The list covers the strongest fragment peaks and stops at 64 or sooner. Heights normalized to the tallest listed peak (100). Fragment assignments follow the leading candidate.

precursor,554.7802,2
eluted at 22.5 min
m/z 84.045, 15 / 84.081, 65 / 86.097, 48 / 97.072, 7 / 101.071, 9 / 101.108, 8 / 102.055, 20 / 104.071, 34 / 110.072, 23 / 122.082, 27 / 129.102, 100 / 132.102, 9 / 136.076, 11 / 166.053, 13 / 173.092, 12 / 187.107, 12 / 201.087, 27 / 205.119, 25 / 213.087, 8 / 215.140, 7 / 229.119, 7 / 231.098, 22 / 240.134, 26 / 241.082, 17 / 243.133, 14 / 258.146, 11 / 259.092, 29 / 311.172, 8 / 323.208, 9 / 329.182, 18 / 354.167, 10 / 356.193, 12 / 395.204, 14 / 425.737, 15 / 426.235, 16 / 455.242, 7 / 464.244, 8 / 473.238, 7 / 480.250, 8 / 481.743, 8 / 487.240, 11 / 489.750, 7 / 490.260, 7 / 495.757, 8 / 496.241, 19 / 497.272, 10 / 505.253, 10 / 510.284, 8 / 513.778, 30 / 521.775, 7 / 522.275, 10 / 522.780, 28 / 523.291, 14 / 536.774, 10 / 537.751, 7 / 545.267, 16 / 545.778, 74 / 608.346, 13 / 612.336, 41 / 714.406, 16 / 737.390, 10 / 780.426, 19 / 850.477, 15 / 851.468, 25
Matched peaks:
m/z 205.119: y2
m/z 480.250: y4
m/z 608.346: y5
m/z 737.390: y6
m/z 850.477: y7
m/z 425.737: y7^2+
m/z 490.260: y8^2+
m/z 259.092: b2
m/z 496.241: b8^2+
m/z 187.107: y2-18
m/z 481.743: y8-17^2+
m/z 241.082: b2-18
m/z 354.167: b3-18
m/z 487.240: b8-18^2+
m/z 102.055: a1
m/z 231.098: a2
m/z 522.780: parent-64^2+
m/z 545.778: parent-18^2+
m/z 84.045: imm E-18
m/z 84.081: imm K-17
m/z 86.097: imm L/I
m/z 101.108: imm K
What it could be:
- EELEKM[+15.9949]KSV [0.99]
PTMs: oxidation on M6; Elemental formula: C46H81N11O18S; Theoretical neutral mass: 1107.5482 Da; Precursor error: -2.1 ppm; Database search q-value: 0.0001; Precursor neutral mass: 1107.546 Da
Looks chimeric with: KEAPAPPKAEA [z=2] - b2 258.146, b3 329.182, b4 426.235, b5 497.272, y6 612.336, y8 780.426, y9 851.468

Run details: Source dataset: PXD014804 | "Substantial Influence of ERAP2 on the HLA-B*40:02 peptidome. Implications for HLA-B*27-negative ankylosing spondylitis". This sample is of Homo sapiens origin. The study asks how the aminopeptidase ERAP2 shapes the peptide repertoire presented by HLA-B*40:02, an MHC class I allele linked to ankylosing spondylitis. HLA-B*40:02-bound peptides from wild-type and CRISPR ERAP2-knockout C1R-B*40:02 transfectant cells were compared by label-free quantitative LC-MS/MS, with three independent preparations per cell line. Keep in mind that nobody digested this sample with a protease before measuring it. Tandem mass spectra were obtained on Q Exactive by means of HCD fragmentation.